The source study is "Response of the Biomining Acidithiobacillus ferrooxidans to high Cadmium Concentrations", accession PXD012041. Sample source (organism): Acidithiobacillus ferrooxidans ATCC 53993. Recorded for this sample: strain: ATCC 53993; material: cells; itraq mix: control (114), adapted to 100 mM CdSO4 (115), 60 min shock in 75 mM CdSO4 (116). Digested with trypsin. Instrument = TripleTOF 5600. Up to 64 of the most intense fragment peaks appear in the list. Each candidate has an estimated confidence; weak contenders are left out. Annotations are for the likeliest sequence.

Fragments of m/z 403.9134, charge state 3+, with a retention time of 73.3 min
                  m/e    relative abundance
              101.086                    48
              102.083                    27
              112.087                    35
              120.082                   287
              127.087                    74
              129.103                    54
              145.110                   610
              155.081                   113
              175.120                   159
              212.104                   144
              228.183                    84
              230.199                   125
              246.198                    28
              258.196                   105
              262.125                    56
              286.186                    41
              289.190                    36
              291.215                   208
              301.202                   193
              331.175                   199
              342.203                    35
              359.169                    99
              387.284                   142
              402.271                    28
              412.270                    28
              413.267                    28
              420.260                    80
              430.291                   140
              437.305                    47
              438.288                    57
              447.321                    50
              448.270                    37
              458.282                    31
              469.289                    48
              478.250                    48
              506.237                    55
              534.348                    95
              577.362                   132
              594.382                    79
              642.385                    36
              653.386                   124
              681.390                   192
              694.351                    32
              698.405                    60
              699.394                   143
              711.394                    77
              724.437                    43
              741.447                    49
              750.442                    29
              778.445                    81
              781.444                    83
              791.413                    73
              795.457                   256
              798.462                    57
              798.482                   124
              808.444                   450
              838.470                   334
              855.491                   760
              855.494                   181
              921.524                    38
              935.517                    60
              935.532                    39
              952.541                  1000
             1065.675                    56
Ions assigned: 112.087 -> imm. R-NH3, 120.082 -> imm. F, 145.110 -> cleaved tag, 175.120 -> y1, 212.104 -> int(PGG), 230.199 -> a1, 258.196 -> b1, 412.270 -> b3, 430.291 -> y2-NH3, 447.321 -> y2, 469.289 -> b4, 506.237 -> int(PGGFF), 577.362 -> y3-NH3, 594.382 -> y3, 724.437 -> y4-NH3, 741.447 -> y4, 781.444 -> y5-NH3, 798.482 -> y5, 838.470 -> y6-NH3, 855.494 -> y6, 935.517 -> y7-NH3, 952.541 -> y7
Putative peptide: [+144.1021]-IPGGFFK[+144.1021]R
Estimated probability: 0.99
PTMs: an iTRAQ 4-plex tag on the N-terminus and an iTRAQ 4-plex tag on K7; Mass error: -7.4 ppm; Intensity explained: 47%; From protein: Polyribonucleotide nucleotidyltransferase (pnp, B5EMD4); Organism: Acidithiobacillus ferrooxidans; Order not shown by the fragments: none